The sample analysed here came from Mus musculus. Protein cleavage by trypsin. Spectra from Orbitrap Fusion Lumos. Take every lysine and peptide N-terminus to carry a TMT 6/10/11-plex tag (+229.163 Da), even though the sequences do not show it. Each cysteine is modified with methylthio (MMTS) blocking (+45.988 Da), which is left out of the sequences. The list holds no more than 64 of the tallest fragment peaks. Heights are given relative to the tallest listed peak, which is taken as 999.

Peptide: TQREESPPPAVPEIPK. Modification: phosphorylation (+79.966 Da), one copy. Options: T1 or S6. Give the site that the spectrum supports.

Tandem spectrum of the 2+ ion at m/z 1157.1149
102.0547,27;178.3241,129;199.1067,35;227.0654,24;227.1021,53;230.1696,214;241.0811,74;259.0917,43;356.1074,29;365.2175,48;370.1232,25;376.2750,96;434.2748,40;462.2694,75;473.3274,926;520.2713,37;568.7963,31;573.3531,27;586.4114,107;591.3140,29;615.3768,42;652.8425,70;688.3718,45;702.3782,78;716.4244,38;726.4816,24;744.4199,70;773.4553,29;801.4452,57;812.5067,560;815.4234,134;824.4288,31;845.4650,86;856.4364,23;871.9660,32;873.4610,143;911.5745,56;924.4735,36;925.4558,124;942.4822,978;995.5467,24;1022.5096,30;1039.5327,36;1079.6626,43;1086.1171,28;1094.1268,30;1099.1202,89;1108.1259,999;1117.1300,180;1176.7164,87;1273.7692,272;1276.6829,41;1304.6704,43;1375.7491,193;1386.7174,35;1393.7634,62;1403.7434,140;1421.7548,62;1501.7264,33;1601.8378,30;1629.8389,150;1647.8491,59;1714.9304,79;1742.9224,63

Evidence: b3 at 615.3768, b4 at 744.4199 and b5 at 873.4610. Fits S6. Does not fit T1. The peptide is TQREES[+79.9663]PPPAVPEIPK, with the modification on S6.

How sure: almost certain
Explained peaks: 102.0547 [E immonium], 199.1067 [int(PE-CO)], 227.1021 [int(PE)], 230.1696 [whole tag], 241.0811 [int(EE-H2O)], 259.0917 [int(EE)], 365.2175 [int(PPAV)], 376.2750 [y1], 462.2694 [int(PPPAV)], 473.3274 [y2], 568.7963 [b8-H3PO4++], 586.4114 [y3], 591.3140 [int(PPAVPE)], 615.3768 [b3], 652.8425 [b10-H3PO4++], 702.3782 [b11-H3PO4++], 716.4244 [a4], 744.4199 [b4], 812.5067 [y5], 815.4234 [b13-H3PO4++], 845.4650 [a5], 856.4364 [b5-NH3], 871.9660 [b14-H3PO4++], 873.4610 [b5], 911.5745 [y6], 942.4822 [b6-H3PO4], 1039.5327 [b7-H3PO4], 1079.6626 [y8], 1108.1259 [parent-H3PO4++], 1176.7164 [y9], 1273.7692 [y10], 1304.6704 [b10-H3PO4], 1403.7434 [b11-H3PO4], 1501.7264 [b11], 1629.8389 [b13-H3PO4], 1742.9224 [b14-H3PO4]